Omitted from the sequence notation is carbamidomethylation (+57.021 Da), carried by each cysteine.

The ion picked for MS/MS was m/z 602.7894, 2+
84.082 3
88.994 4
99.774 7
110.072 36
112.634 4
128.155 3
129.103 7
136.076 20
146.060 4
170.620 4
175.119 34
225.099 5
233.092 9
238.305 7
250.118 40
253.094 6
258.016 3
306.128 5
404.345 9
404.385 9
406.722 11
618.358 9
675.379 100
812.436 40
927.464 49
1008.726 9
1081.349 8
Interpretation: NYDHGSEVKR
Conf.: almost certain
Calculated mass: 1203.5632 Da; Explained intensity: 80%; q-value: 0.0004; Neutral mass: 1203.564 Da
Ions assigned: 84.082 -> imm. K-NH3; 110.072 -> imm. H; 136.076 -> imm. Y; 175.119 -> y(1); 225.099 -> int DH-CO; 250.118 -> a(2); 253.094 -> int DH; 406.722 -> y(7)++; 618.358 -> y(5); 675.379 -> y(6); 812.436 -> y(7); 927.464 -> y(8)

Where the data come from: Sample from Schistosoma mansoni. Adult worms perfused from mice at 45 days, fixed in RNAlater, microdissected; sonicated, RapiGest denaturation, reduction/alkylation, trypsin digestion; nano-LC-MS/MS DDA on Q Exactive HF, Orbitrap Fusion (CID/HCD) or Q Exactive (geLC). Sample conditions: material: esophageal fragment; time: adult, 45 days after mouse infection. enzyme=trypsin.